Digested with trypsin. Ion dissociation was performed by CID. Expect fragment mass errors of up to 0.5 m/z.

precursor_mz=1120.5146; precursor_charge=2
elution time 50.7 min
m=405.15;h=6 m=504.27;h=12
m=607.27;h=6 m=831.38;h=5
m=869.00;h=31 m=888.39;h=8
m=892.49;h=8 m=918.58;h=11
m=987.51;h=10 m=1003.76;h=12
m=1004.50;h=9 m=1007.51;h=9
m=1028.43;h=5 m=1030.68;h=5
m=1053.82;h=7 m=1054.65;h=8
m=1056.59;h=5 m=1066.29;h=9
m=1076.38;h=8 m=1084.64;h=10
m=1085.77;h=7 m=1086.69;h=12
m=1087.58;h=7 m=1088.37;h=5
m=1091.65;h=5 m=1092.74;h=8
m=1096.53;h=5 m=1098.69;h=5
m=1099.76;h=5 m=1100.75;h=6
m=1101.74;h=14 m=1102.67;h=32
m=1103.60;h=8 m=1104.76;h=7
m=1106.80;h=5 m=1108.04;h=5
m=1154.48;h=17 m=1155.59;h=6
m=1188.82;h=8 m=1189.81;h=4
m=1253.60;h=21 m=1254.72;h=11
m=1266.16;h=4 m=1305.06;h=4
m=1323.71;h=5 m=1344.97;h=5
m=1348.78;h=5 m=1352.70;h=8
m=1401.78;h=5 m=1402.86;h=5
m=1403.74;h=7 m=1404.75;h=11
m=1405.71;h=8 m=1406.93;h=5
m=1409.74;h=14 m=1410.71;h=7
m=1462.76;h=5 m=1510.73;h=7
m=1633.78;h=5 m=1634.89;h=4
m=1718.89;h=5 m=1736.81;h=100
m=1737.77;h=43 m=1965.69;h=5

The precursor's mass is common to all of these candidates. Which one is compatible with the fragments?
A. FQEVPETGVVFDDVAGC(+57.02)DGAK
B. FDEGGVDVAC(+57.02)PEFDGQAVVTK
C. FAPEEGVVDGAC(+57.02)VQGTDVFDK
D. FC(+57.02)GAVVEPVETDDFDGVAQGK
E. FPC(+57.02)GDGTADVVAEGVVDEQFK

It's A: FQEVPETGVVFDDVAGC(+57.02)DGAK. Matched b and y ions stand at 20 for A, 0 for B, 1 for C, 3 for D and 2 for E.

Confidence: 99%
Assigned peaks: b(3) 405.15, b(4) 504.27, y(6) 607.27, b(7) 831.38, y(17)++ 869.00, b(8) 888.39, y(9) 892.49, y(18)++ 918.58, b(9) 987.51, y(10) 1007.51, b(10) 1086.69, b(10) 13C 1087.58, y(11) 1154.48, y(11) 13C 1155.59, y(12) 1253.60, y(12) 13C 1254.72, b(12) 1348.78, y(13) 1352.70, y(14) 1409.74, y(14) 13C 1410.71, y(15) 1510.73, b(15) 1633.78, b(15) 13C 1634.89, y(17)-H2O 1718.89, y(17) 1736.81, y(17) 13C 1737.77